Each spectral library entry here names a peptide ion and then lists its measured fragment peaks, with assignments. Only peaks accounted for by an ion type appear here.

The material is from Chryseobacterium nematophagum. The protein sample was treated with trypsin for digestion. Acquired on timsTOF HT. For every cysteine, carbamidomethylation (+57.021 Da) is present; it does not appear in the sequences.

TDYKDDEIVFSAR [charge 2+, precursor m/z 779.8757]
480.257 [30] "y4"
522.221 [11] "int DYKD"
579.323 [33] "y5"
623.267 [16] "b5"
671.837 [120] "y11²⁺"
692.409 [28] "y6"
738.292 [11] "b6"
821.452 [27] "y7"
867.342 [11] "b7"
936.478 [34] "y8"
980.426 [11] "b8"
1051.506 [94] "y9"
1179.601 [86] "y10"
1457.684 [16] "y12"
1558.743 [999] "parent"
Assignment confidence: 99%

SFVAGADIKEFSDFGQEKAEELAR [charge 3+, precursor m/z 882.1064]
639.324 [26] "y11²⁺"
648.303 [29] "b7"
688.355 [21] "y6"
740.357 [23] "y13²⁺"
816.466 [16] "y7"
878.425 [16] "y15²⁺"
945.513 [13] "y8"
1130.570 [14] "y10"
1883.922 [29] "y16"
2112.042 [27] "y18"
2240.086 [111] "y20"
2311.129 [209] "y21"
2410.191 [117] "y22"
2644.301 [999] "parent"
Assignment confidence: 99%

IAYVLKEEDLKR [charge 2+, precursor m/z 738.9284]
348.192 [40] "b3"
416.300 [21] "y3"
447.261 [33] "b4"
531.326 [12] "y4"
660.368 [30] "y5"
789.412 [80] "y6"
917.507 [103] "y7"
1030.593 [124] "y8"
1061.555 [11] "b9"
1129.659 [52] "y9"
1292.726 [102] "y10"
1363.762 [54] "y11"
1476.847 [999] "parent"
Assignment confidence: 99%

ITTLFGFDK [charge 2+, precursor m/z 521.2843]
262.137 [40] "y2"
298.180 [47] "b3-H2O"
316.188 [17] "b3"
320.126 [12] "int GFD"
405.215 [17] "y7-H2O²⁺"
405.709 [15] "y7-NH3²⁺"
409.208 [131] "y3"
466.231 [187] "y4"
467.192 [45] "int FGFD"
595.291 [27] "y5-H2O"
613.298 [626] "y5"
708.379 [15] "y6-H2O"
726.384 [326] "y6"
809.425 [26] "y7-H2O"
827.428 [999] "y7"
910.474 [63] "y8-H2O"
928.478 [698] "y8"
Assignment confidence: 99%